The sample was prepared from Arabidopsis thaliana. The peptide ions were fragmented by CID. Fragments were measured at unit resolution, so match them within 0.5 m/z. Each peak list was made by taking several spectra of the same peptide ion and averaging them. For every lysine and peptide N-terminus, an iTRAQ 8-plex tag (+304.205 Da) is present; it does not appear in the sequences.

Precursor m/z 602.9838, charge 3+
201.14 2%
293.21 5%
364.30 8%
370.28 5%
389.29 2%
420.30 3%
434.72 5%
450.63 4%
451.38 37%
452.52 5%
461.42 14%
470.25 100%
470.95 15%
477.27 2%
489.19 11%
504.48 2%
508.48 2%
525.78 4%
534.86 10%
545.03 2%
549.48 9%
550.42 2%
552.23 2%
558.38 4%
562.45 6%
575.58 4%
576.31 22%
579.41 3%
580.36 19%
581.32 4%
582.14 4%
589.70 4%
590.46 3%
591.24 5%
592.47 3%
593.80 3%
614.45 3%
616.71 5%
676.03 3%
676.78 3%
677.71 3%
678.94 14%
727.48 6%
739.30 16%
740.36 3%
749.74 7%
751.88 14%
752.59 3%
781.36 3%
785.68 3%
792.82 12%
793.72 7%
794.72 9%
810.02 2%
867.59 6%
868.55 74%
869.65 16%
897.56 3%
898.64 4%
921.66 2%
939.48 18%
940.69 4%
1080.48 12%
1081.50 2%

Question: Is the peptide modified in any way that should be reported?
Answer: Negative.

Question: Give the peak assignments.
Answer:
451.38 → y1+
580.36 → y2+
727.48 → y3+
939.48 → y5+
470.25 → y5++
534.86 → y6++
420.30 → b1+
477.27 → b2+
576.31 → b3+
739.30 → b4+
868.55 → b5+
434.72 → b5++
1080.48 → b7+
678.94 → b9++
461.42 → y5-H2O++
558.38 → b3-H2O+
452.52 → y1+ isotope
581.32 → y2+ isotope
740.36 → b4+ isotope
869.65 → b5+ isotope
1081.50 → b7+ isotope

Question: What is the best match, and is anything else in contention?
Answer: DGVYEPDFEK (almost certain)

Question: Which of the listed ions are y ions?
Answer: y1, y2, y3, y5 and y6.

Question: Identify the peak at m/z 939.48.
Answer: m/z: 939.48 | Ion: y5+ | Description: the last 5 residues (PDFEK), charge 1+

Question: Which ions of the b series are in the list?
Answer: b1, b2, b3, b4, b5, b7 and b9.